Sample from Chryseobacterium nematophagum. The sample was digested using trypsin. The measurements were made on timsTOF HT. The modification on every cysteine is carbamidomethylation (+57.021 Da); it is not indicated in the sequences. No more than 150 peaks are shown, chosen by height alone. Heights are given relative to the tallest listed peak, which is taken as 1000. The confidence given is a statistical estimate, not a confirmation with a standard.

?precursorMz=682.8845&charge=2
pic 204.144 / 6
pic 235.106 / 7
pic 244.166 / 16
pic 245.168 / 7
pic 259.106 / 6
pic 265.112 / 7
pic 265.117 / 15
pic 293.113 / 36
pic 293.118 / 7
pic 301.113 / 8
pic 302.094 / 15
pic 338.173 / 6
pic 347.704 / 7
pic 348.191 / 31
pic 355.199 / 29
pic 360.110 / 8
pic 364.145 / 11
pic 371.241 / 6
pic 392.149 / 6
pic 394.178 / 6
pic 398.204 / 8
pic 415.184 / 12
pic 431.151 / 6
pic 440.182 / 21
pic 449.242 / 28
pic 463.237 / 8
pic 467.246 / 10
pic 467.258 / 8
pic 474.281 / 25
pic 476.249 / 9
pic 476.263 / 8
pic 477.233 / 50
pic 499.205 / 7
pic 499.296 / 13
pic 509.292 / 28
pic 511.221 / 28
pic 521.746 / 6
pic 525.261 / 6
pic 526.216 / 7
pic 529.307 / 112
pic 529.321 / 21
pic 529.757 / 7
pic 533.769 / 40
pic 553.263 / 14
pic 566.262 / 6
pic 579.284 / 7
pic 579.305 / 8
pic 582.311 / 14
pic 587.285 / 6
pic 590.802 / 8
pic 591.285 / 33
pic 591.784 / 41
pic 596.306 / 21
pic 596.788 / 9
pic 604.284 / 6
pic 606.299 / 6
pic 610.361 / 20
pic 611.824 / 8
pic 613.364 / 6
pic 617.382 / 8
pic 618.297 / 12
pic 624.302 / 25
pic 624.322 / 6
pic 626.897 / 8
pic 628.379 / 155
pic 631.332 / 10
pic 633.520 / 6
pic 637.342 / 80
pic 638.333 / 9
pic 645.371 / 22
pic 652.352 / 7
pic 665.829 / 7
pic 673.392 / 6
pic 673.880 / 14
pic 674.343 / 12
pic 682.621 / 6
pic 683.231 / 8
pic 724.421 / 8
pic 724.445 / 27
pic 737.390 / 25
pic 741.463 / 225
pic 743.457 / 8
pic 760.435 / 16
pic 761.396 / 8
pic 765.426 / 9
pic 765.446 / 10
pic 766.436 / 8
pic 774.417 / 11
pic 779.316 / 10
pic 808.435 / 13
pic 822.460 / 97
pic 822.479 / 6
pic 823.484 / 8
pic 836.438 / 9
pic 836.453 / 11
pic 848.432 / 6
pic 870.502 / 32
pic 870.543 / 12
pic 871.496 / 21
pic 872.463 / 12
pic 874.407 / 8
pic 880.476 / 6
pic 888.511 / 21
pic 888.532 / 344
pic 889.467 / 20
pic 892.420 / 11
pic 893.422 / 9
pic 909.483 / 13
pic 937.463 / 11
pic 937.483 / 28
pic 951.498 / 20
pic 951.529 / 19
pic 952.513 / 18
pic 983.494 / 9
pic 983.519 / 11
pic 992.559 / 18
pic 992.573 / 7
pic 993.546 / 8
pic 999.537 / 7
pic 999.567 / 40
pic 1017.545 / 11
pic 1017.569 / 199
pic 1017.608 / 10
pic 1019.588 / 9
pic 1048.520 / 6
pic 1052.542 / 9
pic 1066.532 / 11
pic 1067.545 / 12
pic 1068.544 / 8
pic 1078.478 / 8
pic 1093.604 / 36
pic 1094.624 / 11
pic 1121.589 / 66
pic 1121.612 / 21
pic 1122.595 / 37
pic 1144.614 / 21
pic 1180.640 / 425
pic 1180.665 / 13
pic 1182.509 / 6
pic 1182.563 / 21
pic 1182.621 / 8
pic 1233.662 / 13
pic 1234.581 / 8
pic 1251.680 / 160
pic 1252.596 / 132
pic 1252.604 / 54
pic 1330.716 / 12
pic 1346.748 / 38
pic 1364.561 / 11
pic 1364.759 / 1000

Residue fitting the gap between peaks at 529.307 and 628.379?
The distance between the peaks is 99.072, which fits the residue mass of valine (V), 99.068.

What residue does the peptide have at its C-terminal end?
Lysine, symbol K.

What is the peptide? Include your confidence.
LAYEFIVREPK (very strong, 99%)

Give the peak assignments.
y2 +PK = 244.166; y4 +RE = 529.307; y5 +V = 628.379; y6 +I = 741.463; y6(2+) = 371.241; y7 +F = 888.532; y8 +E = 1017.569; y8(2+) = 509.292; y9 +Y = 1180.640; y10 +A = 1251.680; b3 +LAY = 348.191; b4 +E = 477.233; b5 +F = 624.302; b6 +I = 737.390; b7 +V = 836.453; b8 +R = 992.559; b9 +E = 1121.589; y3-H2O = 355.199; y5-H2O = 610.361; y6-NH3 = 724.445; y8-H2O = 999.567; y9-NH3(2+) = 582.311; y10-H2O = 1233.662; b5-H2O = 606.299; a4 = 449.242; a5 = 596.306; a9 = 1093.604; parent-H2O(2+) = 673.880; parent = 1364.759; internal AY = 235.106; internal YE-CO = 265.117; internal YE = 293.113; internal YEF = 440.182; internal AYEF = 511.221; internal YEFI = 553.263; b9 13C = 1122.595

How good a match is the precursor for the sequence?
Error +3.3 ppm vs. calculated m/z 682.8823.

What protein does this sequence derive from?
T9SS C-terminal target domain-containing protein (D1632_13320, A0A3M7L755), residues 164 to 174.

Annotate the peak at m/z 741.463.
m/z 741.463 is due to y6, that is, the last 6 residues (IVREPK), charge 1+.

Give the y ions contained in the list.
y2, y4, y5, y6, y7, y8, y9 and y10.